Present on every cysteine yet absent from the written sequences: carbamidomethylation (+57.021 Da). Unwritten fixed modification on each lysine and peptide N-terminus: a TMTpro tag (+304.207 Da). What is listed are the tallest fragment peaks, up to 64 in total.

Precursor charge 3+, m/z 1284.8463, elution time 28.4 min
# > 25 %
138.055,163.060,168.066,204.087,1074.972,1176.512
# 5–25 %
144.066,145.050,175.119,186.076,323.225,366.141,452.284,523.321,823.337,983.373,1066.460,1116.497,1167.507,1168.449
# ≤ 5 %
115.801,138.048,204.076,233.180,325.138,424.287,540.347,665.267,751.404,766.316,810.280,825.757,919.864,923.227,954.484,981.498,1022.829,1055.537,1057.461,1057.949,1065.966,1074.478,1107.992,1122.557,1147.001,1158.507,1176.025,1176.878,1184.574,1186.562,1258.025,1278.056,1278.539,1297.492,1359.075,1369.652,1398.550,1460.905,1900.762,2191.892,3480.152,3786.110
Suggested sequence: FAN(HexNAc2Hex8)NTEGQCGTCTNDR selected as M+1 - 90%
Mods: an N-glycan of composition HexNAc2Hex8 on N3
Monoisotopic mass: 3850.5098 Da
Intensity explained: 71%
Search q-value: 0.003
Protein: Mucin-5AC (MUC5AC, P98088)
Residues: 5055-5070
Protein's organism: Homo sapiens
Measured neutral mass: 3851.517 Da (M+1 peak)
Peak labels: 1176.512 (Y1 2+); 204.087 (oxonium HexNAc); 138.055 (oxonium HexNAc fragment); 1074.972 (Y0 2+); 168.066 (oxonium HexNAc-2H2O); 186.076 (oxonium HexNAc-H2O); 1168.449 (y10); 452.284 (b1); 366.141 (oxonium HexHexNAc); 983.373 (y8); 175.119 (y1); 144.066 (oxonium HexNAc fragment); 523.321 (b2); 823.337 (y7); 1278.056 (Y2 2+); 424.287 (a1); 665.267 (y5); 766.316 (y6); 751.404 (b4); 1398.550 (y12); 1359.075 (Y3 2+); 1297.492 (y11); 981.498 (b6)

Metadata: Taxon: Homo sapiens. CSK lysis, reduction/alkylation, LysC/trypsin digestion, TMTpro 16plex labelling, pooling, high pH reversed-phase fractionation, Fe-NTA phosphopeptide enrichment; nanoLC on Aurora C18, 100 min gradient, Orbitrap Exploris 480 turboTMTpro, HCD. For digestion, trypsin was used. Run on Orbitrap Exploris 480, fragmented with HCD.